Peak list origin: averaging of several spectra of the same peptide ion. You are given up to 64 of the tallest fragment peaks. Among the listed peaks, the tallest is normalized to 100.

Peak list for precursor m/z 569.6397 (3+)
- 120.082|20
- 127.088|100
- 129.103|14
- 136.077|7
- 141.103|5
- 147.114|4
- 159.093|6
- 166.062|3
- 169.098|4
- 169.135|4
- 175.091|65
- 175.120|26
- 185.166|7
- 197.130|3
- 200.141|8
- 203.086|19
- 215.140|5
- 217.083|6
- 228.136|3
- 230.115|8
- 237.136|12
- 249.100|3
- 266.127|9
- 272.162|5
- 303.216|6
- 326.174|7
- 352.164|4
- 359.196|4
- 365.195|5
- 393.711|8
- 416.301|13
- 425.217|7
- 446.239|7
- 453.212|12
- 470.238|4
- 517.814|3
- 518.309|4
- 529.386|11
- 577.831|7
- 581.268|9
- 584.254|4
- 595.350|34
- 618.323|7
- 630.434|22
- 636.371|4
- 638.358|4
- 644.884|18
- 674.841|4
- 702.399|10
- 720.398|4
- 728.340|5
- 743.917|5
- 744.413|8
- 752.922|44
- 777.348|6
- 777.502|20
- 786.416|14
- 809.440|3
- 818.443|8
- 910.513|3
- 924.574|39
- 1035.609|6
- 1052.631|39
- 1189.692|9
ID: AMTDVHQFFTLLKR [99%]
Formula: C78H123N21O20S
Stretches of unproven order: none
Interpreted peaks:
  175.120 y1
  303.216 y2
  416.301 y3
  529.386 y4
  630.434 y5
  777.502 y6
  924.574 y7
  1052.631 y8
  1189.692 y9
  595.350 y9++
  644.884 y10++
  702.399 y11++
  752.922 y12++
  818.443 y13++
  203.086 b2
  200.141 y3-NH3++
  1035.609 y8-NH3
  517.814 y8-H2O++
  518.309 y8-NH3++
  636.371 y10-NH3++
  743.917 y12-H2O++
  744.413 y12-NH3++
  809.440 y13-H2O++
  175.091 a2
  197.130 int(TL-H2O)
  215.140 int(TL)
  217.083 int(TD)
  237.136 int(VH)
  266.127 int(HQ)
  352.164 int(DVH)
  365.195 int(VHQ)
  453.212 int(TDVH)
  120.082 immonium F

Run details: Sample species: Escherichia coli. Frag. method: HCD.